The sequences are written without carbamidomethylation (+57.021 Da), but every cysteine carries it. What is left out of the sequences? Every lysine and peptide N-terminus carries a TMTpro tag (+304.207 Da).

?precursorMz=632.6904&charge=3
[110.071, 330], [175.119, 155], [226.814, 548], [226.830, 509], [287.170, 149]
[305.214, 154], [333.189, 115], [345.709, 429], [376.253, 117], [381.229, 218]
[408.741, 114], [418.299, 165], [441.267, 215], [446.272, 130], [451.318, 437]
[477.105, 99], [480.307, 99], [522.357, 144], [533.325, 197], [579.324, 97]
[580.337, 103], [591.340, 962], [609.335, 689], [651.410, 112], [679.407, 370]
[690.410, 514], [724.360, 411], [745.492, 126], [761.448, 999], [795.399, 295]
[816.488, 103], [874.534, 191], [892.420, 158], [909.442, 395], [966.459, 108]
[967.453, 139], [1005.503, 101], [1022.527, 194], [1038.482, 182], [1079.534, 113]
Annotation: 175.12 y(1), 333.19 y(3), 446.27 y(4), 609.34 y(5), 724.36 y(6), 795.40 y(7), 909.44 y(8), 1022.53 y(9), 376.25 b(1), 591.34 b(3), 690.41 b(4), 761.45 b(5), 874.53 b(6), 892.42 y(8)-NH3, 1005.50 y(9)-NH3, 305.21 whole tag
Assignment: ASQVAILNAN(+0.98)YIASR
Reliability: 99%
Formula: C77[13C]7H139N21[15N]2O26 | Calculated monoisotopic mass: 1895.0437 Da | Backbone bonds with an ion: 12 of 14

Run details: Proteolysis was carried out with trypsin. Mass spectrometer used: Orbitrap Fusion Lumos.